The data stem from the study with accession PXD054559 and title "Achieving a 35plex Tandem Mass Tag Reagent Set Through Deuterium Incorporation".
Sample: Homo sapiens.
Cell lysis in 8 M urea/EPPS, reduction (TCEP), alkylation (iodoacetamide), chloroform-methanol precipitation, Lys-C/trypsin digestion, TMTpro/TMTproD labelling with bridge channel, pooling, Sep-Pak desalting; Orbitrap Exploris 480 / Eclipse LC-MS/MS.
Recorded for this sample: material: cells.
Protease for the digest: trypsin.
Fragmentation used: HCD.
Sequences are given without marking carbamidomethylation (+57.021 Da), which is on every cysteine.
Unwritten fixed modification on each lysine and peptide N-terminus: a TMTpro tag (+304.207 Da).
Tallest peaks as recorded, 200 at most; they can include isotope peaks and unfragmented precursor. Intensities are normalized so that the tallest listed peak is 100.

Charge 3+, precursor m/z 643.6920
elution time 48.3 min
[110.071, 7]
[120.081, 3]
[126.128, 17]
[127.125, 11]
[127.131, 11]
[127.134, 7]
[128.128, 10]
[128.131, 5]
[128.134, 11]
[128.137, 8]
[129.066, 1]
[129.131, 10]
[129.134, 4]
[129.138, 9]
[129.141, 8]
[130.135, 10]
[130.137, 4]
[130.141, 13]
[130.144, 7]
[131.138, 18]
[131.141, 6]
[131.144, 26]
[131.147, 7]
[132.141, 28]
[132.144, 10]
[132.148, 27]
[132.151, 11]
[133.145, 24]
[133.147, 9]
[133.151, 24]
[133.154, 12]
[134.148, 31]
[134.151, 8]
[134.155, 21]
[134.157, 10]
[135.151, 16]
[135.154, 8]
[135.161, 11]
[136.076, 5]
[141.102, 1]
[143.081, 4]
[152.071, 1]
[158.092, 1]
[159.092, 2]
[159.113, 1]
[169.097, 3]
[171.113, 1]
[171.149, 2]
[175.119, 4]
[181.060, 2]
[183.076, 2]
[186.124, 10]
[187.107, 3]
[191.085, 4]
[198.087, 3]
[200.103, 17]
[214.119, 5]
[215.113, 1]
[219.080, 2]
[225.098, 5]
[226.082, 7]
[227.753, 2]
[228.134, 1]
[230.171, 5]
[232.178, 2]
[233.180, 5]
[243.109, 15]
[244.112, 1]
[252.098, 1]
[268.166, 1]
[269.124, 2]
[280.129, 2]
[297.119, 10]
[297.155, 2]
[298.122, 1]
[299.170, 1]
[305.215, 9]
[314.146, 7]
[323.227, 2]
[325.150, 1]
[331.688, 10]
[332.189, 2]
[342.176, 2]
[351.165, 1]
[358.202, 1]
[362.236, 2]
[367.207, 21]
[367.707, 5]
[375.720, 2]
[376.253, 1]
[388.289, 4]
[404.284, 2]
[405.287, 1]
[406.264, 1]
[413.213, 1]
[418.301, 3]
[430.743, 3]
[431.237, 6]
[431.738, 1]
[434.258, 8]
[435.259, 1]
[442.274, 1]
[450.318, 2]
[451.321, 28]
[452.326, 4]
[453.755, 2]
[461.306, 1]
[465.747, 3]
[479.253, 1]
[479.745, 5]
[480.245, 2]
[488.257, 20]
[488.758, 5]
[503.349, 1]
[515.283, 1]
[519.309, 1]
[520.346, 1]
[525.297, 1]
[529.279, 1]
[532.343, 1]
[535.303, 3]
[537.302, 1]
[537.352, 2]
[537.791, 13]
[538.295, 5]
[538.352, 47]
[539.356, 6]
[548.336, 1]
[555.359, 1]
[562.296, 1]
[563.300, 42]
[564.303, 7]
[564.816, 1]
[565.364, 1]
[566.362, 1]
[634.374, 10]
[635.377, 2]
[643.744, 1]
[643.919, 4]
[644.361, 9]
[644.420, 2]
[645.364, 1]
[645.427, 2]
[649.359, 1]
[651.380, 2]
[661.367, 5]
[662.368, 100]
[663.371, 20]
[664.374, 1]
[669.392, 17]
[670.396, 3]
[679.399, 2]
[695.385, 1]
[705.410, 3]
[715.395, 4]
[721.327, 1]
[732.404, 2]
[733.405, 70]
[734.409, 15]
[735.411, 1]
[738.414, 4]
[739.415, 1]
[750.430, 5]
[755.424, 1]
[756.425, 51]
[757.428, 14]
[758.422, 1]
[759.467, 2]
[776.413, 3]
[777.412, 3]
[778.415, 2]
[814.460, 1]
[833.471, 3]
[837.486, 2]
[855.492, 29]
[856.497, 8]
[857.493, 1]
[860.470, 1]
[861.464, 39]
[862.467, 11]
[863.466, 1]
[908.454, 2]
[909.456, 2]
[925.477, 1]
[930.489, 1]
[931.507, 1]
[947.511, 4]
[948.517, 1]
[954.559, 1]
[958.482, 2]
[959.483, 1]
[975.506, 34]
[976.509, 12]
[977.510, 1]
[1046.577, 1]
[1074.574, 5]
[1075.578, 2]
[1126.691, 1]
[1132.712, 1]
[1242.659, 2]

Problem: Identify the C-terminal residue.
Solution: K = lysine.

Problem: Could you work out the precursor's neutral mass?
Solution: (m/z − 1.00728) × 3 = 1928.054 Da.

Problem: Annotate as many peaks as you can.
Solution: 451.321 = y1 +K, 538.352 = y2 +S, 669.392 = y3 +M, 756.425 = y4 +S, 855.492 = y5 +V, 954.559 = y6 +V, 434.258 = b1 +E, 563.300 = b2 +E, 662.368 = b3 +V, 733.405 = b4 +A, 861.464 = b5 +Q, 975.506 = b6 +N, 1074.574 = b7 +V, 520.346 = y2-H2O, 651.380 = y3-H2O, 738.414 = y4-H2O, 837.486 = y5-H2O, 715.395 = b4-H2O, 958.482 = b6-NH3, 1242.659 = b9-H2O, 406.264 = a1, 535.303 = a2, 634.374 = a3, 705.410 = a4, 833.471 = a5, 947.511 = a6, 1046.577 = a7, 159.113 = internal VS-CO, 169.097 = internal VS-H2O, 171.113 = internal VA, 186.124 = internal NV-CO, 187.107 = internal VS, 191.085 = internal SM-CO, 200.103 = internal AQ, 214.119 = internal NV, 215.113 = internal QN-CO, 219.080 = internal SM, 243.109 = internal QN, 299.170 = internal VAQ, 314.146 = internal AQN, 342.176 = internal QNV, 413.213 = internal VAQN, 305.215 = whole tag, 126.128 = tag reporter, 127.125 = tag reporter, 127.131 = tag reporter, 127.134 = tag reporter, 128.128 = tag reporter, 128.131 = tag reporter, 128.134 = tag reporter, 128.137 = tag reporter, 129.131 = tag reporter, 129.134 = tag reporter, 129.138 = tag reporter, 129.141 = tag reporter, 130.135 = tag reporter, 130.137 = tag reporter, 130.141 = tag reporter, 130.144 = tag reporter, 131.138 = tag reporter, 131.141 = tag reporter, 131.144 = tag reporter, 131.147 = tag reporter, 132.141 = tag reporter, 132.144 = tag reporter, 132.148 = tag reporter, 132.151 = tag reporter, 133.145 = tag reporter, 133.147 = tag reporter, 133.151 = tag reporter, 133.154 = tag reporter, 134.148 = tag reporter, 134.151 = tag reporter, 134.155 = tag reporter, 134.157 = tag reporter, 135.151 = tag reporter, 135.154 = tag reporter, 135.161 = tag reporter, 244.112 = internal QN iso1, 435.259 = b1 iso1, 452.326 = y1 iso1, 539.356 = y2 iso1, 564.303 = b2 iso1, 635.377 = a3 iso1, 663.371 = b3 iso1, 664.374 = b3 iso2, 670.396 = y3 iso1, 734.409 = b4 iso1, 735.411 = b4 iso2, 739.415 = y4-H2O iso1, 757.428 = y4 iso1, 856.497 = y5 iso1, 857.493 = y5 iso2, 862.467 = b5 iso1, 863.466 = b5 iso2, 948.517 = a6 iso1, 959.483 = b6-NH3 iso1, 976.509 = b6 iso1, 977.510 = b6 iso2, 1075.578 = b7 iso1

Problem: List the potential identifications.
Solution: EEVAQNVVSMSK, probability 99%

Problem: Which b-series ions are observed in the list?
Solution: b1, b2, b3, b4, b5, b6 and b7.

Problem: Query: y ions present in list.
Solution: y1, y2, y3, y4, y5 and y6.

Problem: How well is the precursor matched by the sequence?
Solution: We calculate m/z 643.6917, so the error is +0.4 ppm.